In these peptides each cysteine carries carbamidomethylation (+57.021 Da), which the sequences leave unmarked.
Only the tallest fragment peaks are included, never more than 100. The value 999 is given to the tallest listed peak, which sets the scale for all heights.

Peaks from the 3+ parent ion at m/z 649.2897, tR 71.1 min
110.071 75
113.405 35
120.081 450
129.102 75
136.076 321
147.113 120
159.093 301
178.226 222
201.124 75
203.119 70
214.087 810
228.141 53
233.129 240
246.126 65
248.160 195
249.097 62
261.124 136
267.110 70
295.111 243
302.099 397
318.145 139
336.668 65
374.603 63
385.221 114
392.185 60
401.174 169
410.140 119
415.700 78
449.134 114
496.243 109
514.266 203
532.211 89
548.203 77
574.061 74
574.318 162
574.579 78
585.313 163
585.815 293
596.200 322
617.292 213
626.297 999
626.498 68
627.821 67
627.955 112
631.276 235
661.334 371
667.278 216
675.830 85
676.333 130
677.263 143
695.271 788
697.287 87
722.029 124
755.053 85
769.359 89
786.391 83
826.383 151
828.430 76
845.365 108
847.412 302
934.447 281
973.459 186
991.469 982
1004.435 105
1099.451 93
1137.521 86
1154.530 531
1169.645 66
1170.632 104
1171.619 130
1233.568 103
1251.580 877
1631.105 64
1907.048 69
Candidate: FM(ox)DGEVPYGSWFEHTK [confident, 99%]
Chemical formula: C90H120N20O27S | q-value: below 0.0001 | Precursor neutral mass: 1944.847 Da | Order not fixed by the main ion series: F1-M2, G4-E5
Fragment annotation: 626.297 -> y(10)(2+), 991.469 -> y(8), 1251.580 -> y(10), 695.271 -> b(6), 1154.530 -> y(9), 120.081 -> imm. F, 302.099 -> int DGE, 661.334 -> y(5), 596.200 -> b(5), 136.076 -> imm. Y, 847.412 -> y(6), 159.093 -> imm. W, 934.447 -> y(7), 295.111 -> b(2), 233.129 -> int PY-CO, 631.276 -> b(6)-CH4SO, 667.278 -> a(6), 617.292 -> y(10)-H2O(2+), 514.266 -> y(4), 248.160 -> y(2), 973.459 -> y(8)-H2O, 826.383 -> y(14)(2+), 677.263 -> b(6)-H2O, 318.145 -> int PYG, 261.124 -> int PY, 676.333 -> y(11)(2+) isotope, 147.113 -> y(1), 410.140 -> b(3), 449.134 -> int M(ox)DGE, 385.221 -> y(3), 627.955 -> parent-CH4SO(3+), 496.243 -> y(8)(2+), 1233.568 -> y(10)-H2O, 1099.451 -> b(10), 1137.521 -> y(9)-NH3, 675.830 -> y(11)(2+), 415.700 -> y(6)-NH3(2+), 129.102 -> y(1)-H2O, 110.071 -> imm. H, 267.110 -> int EH, 249.097 -> int EH-H2O

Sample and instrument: The peptides come from proteins digested with trypsin. The measurements used Orbitrap Fusion Lumos as the mass spectrometer and HCD for fragmentation.